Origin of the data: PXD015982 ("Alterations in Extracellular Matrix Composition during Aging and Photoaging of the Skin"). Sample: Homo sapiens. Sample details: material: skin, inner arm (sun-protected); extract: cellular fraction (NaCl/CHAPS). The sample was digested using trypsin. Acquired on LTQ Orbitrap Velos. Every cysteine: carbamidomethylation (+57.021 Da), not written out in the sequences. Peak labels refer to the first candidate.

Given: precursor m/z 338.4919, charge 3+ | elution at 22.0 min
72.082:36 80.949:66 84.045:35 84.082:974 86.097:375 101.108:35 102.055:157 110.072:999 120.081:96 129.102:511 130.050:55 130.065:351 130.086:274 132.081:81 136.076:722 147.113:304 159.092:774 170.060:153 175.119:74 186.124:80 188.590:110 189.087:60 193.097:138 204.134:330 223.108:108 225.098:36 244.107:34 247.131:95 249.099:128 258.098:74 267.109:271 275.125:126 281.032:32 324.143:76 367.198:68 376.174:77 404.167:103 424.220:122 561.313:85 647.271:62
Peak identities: imm. K-NH3 at 84.082, imm. K at 101.108, a1 at 102.055, imm. H at 110.072, y1-H2O at 129.102, b1 at 130.050, y1-NH3 at 130.086, imm. Y at 136.076, y1 at 147.113, imm. W at 159.092, y2-H2O at 186.124, y2 at 204.134, WG internal at 244.107, HH-CO internal at 247.131, b2-H2O at 249.099, b2 at 267.109, HH internal at 275.125, b5 2+ at 324.143, y3 at 367.198, a3 at 376.174, b3 at 404.167, y4 at 424.220, b5 at 647.271
What it could be: {"(+42.01)-SHHWGYGK": 0.99}
Modified residues: acetylation on the N-terminus
Calculated monoisotopic mass: 1012.4515 Da
Precursor mass error: +2.3 ppm
Cleavages seen: 7 of 7
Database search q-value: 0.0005